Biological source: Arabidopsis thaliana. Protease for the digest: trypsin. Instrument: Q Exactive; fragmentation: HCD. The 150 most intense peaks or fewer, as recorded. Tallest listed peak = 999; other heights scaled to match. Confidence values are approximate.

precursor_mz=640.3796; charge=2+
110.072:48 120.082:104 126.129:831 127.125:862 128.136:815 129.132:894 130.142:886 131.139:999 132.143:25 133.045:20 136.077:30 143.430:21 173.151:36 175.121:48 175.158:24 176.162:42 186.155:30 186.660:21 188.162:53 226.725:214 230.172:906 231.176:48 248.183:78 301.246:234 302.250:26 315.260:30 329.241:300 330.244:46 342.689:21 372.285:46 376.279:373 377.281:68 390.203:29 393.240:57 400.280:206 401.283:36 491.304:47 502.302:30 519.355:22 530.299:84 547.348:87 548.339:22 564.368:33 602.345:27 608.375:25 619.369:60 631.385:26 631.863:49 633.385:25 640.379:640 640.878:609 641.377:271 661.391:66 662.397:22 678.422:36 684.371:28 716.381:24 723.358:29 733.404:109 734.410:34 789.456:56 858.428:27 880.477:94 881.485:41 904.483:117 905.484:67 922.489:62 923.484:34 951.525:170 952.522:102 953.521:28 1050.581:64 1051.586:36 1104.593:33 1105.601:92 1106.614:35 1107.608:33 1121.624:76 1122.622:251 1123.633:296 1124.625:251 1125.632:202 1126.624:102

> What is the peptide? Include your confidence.
[TMT6plex]-VAFNQDK[TMT6plex]
Confidence: firm
Next best: none found

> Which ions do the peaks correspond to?
131.139 = reporter; 230.172 = whole tag; 129.132 = reporter; 130.142 = reporter; 127.125 = reporter; 126.129 = reporter; 128.136 = reporter; 640.379 = precursor(2+); 640.878 = precursor(2+) M+1; 376.279 = y1; 329.241 = b1; 641.377 = precursor(2+) M+2; 301.246 = a1; 400.280 = b2; 951.525 = y6; 904.483 = b6; 733.404 = y4; 120.082 = imm. F; 952.522 = y6 M+1; 880.477 = y5; 547.348 = b3; 377.281 = y1 M+1; 905.484 = b6 M+1; 661.391 = b4; 619.369 = y3; 789.456 = b5; 631.863 = precursor-NH3(2+); 231.176 = whole tag M+1; 491.304 = y2; 330.244 = b1 M+1; 372.285 = a2; 881.485 = y5 M+1; 401.283 = b2 M+1; 734.410 = y4 M+1; 953.521 = y6 M+2; 602.345 = y3-NH3; 631.385 = precursor-H2O(2+); 302.250 = a1 M+1; 132.143 = reporter M+1; 716.381 = y4-NH3; 662.397 = b4 M+1; 519.355 = a3

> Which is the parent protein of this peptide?
Zinc finger BED domain-containing protein DAYSLEEPER (HAT, Q9M2N5), residues 158 to 164 (not unique: other genes encoding it, 2).